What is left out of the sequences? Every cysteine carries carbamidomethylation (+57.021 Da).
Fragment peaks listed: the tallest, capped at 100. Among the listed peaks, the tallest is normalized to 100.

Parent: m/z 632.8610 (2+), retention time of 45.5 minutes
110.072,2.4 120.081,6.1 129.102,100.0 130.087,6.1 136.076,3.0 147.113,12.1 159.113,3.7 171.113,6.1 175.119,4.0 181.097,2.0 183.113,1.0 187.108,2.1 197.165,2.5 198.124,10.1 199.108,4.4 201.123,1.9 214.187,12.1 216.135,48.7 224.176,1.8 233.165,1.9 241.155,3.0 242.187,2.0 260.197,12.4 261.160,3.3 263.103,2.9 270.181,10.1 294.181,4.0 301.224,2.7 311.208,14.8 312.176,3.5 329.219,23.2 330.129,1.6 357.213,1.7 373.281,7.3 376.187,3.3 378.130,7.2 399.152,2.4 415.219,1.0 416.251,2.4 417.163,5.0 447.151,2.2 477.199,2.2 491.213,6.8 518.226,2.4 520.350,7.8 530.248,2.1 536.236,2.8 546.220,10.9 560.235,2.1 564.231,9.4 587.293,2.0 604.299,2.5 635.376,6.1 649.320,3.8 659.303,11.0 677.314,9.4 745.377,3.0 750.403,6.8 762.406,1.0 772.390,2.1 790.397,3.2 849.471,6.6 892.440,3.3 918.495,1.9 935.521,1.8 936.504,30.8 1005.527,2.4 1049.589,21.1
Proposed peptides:
1. SKISVN[+0.9840]DFIIK	99%
Modified residues: deamidation on N6
Matched intensity: 75%
Cleavages seen: 9 of 10
Protein match: Dihydrolipoyllysine-residue acetyltransferase component of pyruvate dehydrogenase complex, mitochondrial (DLAT, P10515)
Position in protein: 472-482
Species: Homo sapiens
Order taken from the database: S1-K2
Assigned peaks:
y1 +K 147.113
y2 +I 260.197
y3 +I 373.281
y4 +F 520.350
y5 +D 635.376
y6 +N[+0.9840] 750.403
y7 +V 849.471
y8 +S 936.504
y9 +I 1049.589
b2 +SK 216.135
b3 +I 329.219
b4 +S 416.251
b7 +VN[+0.9840]D 745.377
b8 +F 892.440
b9 +I 1005.527
y1-18 129.102
y1-17 130.087
y2-18 242.187
y8-18 918.495
b2-18 198.124
b2-17 199.108
b3-18 311.208
a3 301.224
internal SV-28 159.113
internal IS-18 183.113
internal SV 187.108
internal IS 201.123
internal FI-28 233.165
internal FI 261.160
internal DF 263.103
internal VN[+0.9840]D 330.129
internal DFI 376.187
internal N[+0.9840]DF 378.130
internal ISVN[+0.9840] 415.219
internal SVN[+0.9840]D 417.163
internal VN[+0.9840]DF 477.199
internal N[+0.9840]DFI 491.213
imm(F) 120.081

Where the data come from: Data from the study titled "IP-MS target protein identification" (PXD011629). Sample conditions: material: SDS-PAGE gel band of immunoprecipitate; treatment: immunoprecipitation with monoclonal antibody; extract: antibody pull-down, in-gel digest. Protease used: trypsin. MS/MS fragmentation: HCD.